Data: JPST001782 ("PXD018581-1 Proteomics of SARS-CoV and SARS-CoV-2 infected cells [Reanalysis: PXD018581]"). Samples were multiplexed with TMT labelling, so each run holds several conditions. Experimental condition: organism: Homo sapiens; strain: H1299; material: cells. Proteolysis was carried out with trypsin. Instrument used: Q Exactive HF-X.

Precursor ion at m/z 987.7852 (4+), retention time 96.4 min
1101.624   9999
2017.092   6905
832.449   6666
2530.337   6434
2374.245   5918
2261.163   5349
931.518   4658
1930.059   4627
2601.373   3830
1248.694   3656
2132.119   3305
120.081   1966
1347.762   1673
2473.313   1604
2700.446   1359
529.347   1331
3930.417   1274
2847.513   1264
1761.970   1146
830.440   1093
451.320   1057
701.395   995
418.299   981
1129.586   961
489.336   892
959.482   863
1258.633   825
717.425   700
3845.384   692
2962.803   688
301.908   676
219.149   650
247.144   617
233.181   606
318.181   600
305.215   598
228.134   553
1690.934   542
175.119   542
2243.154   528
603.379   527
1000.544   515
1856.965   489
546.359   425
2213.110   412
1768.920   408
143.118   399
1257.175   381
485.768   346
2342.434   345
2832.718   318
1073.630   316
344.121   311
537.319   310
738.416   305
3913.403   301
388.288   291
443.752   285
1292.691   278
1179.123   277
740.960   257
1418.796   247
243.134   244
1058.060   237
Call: (tmtpro)-LAGGNDVGIFVAGVLEDSPAAK(tmtpro)EGLEEGDQILR, near certain, 99%
Calculated mass: 3947.1137 Da | Explained intensity: 90% | Neutral mass: 3947.112 Da | Residues the ladder does not order: G8-I9, P19-A20, G24-L25, G28-D29, Q30-L32
Identified fragments:
y1+: 175.12
y4+: 529.35
y6+: 701.40
y7+: 830.44
y8+: 959.48
y10+: 1129.59
y11+: 1258.63
y12+: 1690.93
y13+: 1761.97
y15+: 1930.06
y16+: 2017.09
y17+: 2132.12
y18+: 2261.16
y19+: 2374.25
y20+: 2473.31
y21+: 2530.34
y22+: 2601.37
y23+: 2700.45
y24+: 2847.51
b1+: 418.30
b2+: 489.34
b3+: 546.36
b4+: 603.38
b5+: 717.43
b6+: 832.45
b7+: 931.52
b9+: 1101.62
b10+: 1248.69
b11+: 1347.76
b12+: 1418.80
y16-NH3++: 1000.54
y17-NH3++: 1058.06
y18-H2O+: 2243.15
y19-NH3++: 1179.12
a9+: 1073.63
internal FV-CO: 219.15
internal VAG: 228.13
internal LE: 243.13
internal FV: 247.14
internal GIF: 318.18
internal GGND: 344.12
imm. F: 120.08
cleaved tag: 305.22